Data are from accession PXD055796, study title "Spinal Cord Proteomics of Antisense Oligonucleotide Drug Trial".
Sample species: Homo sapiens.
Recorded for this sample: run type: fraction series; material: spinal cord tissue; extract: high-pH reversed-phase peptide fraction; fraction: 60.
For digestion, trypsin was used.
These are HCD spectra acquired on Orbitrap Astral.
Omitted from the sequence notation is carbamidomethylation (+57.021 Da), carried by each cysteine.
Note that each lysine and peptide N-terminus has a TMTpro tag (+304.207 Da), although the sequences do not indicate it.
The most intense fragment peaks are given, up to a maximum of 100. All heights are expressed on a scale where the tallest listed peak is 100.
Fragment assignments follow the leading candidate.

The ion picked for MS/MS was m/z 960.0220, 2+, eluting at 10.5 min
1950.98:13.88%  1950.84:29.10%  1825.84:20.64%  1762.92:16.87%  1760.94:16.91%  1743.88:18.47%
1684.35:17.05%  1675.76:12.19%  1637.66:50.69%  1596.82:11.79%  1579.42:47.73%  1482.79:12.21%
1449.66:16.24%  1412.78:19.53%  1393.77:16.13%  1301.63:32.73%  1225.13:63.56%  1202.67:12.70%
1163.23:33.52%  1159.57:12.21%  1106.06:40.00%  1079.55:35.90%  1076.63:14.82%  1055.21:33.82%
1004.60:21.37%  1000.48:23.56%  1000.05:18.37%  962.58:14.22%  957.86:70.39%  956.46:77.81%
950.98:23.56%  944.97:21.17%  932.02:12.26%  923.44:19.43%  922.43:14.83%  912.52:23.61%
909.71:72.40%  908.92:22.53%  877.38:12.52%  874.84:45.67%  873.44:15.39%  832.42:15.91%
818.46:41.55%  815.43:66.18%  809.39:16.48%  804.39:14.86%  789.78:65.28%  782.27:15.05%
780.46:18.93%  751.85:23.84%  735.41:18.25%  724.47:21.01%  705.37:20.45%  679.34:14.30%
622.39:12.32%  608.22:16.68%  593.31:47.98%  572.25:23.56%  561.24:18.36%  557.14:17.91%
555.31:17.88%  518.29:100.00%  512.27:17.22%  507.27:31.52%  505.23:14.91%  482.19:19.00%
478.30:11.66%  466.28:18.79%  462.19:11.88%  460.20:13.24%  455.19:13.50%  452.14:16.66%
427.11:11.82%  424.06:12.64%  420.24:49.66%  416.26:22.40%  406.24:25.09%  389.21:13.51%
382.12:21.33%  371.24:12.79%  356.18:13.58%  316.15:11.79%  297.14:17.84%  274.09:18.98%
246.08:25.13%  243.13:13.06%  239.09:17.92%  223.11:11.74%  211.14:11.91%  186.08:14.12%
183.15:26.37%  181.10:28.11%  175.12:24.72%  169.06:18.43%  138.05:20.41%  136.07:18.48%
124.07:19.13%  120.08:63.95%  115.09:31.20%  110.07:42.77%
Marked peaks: 175.12 -> y1, 518.29 -> y4, 1412.78 -> y12, 420.24 -> b1, 507.27 -> b2, 705.37 -> b4, 818.46 -> b5, 371.24 -> y3-H2O, 1482.79 -> y13-NH3
Best candidate: DSPTILQQVDETLR
Conf.: 0.90
Modifications: only the fixed ones
Formula: C76[13C]7H140N20[15N]2O29
Calculated monoisotopic mass: 1918.0332 Da
Error: -2.0 ppm
Intensity explained: 12%
Bond coverage: 6 of 13
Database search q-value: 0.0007
Protein match: Protein OSCP1 (OSCP1, Q8WVF1)
Protein's organism: Homo sapiens
Precursor neutral mass: 1918.029 Da
Order not shown by the fragments: P3-T4, L6-D10, E11-L13